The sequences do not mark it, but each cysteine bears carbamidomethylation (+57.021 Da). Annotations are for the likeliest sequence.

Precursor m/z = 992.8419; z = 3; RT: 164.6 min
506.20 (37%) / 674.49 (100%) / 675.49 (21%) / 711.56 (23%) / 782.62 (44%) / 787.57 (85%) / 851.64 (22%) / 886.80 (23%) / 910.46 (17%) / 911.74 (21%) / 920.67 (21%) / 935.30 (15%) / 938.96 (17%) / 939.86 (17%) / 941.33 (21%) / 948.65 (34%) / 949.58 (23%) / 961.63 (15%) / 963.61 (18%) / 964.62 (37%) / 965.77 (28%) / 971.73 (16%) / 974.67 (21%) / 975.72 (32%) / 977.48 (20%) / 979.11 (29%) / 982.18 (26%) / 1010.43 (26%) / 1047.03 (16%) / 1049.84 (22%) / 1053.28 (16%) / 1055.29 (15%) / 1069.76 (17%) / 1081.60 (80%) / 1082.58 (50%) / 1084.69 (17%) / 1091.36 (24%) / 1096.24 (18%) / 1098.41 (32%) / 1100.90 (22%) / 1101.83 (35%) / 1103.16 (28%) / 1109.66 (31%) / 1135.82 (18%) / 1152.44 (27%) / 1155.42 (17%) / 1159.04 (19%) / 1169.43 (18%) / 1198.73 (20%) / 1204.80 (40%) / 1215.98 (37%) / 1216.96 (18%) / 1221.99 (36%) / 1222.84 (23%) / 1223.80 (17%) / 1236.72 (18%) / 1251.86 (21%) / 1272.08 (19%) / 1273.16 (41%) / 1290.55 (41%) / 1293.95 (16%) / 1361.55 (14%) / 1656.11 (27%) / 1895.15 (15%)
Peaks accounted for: 506.20 = y4; 674.49 = y6 +PA; 787.57 = y7 +I; 886.80 = y8 +V; 1049.84 = y9 +Y; 948.65 = y17++; 1098.41 = y20++ +SLV; 1290.55 = y24++; 711.56 = b7; 782.62 = b8 +A; 1081.60 = b11 +SLV; 964.62 = b19++; 1152.44 = b22++ +YVI; 851.64 = b9-H2O; 675.49 = y6 13C; 1082.58 = b11 13C
Peptide call: (+43.01)-IAAVEAIASLVSEDELSADYVIPAPFDK [0.35]
Neutral mass: 2975.504 Da

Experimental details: This one is from Bacillus subtilis subsp. subtilis str. 168. Conditions of this sample: strain: 168 trp+; material: cells; extract: Lys-C digest; method: LTQ Orbitrap Elite, CID. How were the ions fragmented? By CID. Fragment tolerance: 0.5 m/z.